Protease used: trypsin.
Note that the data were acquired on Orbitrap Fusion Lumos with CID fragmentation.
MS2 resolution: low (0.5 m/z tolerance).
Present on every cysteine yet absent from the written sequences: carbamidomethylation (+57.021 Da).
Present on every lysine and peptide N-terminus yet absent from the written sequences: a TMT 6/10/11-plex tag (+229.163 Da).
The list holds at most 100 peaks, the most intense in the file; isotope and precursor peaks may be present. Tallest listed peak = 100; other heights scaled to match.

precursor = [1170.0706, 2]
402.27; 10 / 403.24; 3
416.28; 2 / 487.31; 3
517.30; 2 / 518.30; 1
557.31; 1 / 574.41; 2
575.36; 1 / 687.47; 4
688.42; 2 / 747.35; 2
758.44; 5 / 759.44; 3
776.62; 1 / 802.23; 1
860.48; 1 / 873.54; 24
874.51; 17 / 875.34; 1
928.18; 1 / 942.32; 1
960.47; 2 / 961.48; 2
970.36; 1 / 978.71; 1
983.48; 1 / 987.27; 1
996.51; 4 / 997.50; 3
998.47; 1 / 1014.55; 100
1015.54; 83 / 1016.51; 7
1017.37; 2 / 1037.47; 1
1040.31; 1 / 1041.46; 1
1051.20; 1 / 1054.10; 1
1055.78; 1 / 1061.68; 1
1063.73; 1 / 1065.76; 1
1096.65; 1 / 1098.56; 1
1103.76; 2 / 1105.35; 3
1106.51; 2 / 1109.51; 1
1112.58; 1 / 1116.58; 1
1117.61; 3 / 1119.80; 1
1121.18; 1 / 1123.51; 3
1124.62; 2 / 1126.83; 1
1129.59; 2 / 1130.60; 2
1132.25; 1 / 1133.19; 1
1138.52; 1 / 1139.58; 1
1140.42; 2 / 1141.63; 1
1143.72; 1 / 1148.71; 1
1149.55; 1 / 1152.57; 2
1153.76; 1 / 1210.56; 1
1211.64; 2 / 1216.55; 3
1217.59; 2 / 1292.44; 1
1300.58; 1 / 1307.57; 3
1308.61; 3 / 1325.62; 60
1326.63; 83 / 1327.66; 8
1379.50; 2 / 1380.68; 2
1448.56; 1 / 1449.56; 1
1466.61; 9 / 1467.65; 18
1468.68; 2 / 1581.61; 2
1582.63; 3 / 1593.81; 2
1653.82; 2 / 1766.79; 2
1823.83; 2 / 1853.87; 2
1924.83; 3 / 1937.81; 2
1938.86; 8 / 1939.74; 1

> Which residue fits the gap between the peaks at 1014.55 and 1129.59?
The interval measures 115.04 and matches aspartate (D), residue mass 115.03.

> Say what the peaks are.
  402.27 y4+
  517.30 y5+ +D
  747.35 y7+ +TE
  1014.55 y10+ +PGL
  1129.59 y11+ +D
  1216.55 y12+ +S
  1466.61 y14+ +SY
  487.31 b2+ +WA
  574.41 b3+ +S
  687.47 b4+ +L
  758.44 b5+ +A
  873.54 b6+ +D
  960.47 b7+ +S
  1123.51 b8+ +Y
  1325.62 b10+ +SD
  996.51 y10-H2O+
  1307.57 b10-H2O+
  1308.61 b10-NH3+
  403.24 y4+ isotope
  575.36 b3+ isotope
  688.42 b4+ isotope
  759.44 b5+ isotope
  874.51 b6+ isotope
  1124.62 b8+ isotope
  1130.60 y11+ isotope
  1217.59 y12+ isotope

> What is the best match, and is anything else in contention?
WASLADSYSDPGLTEDGLGR
ID confidence: 99%

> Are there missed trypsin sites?
None.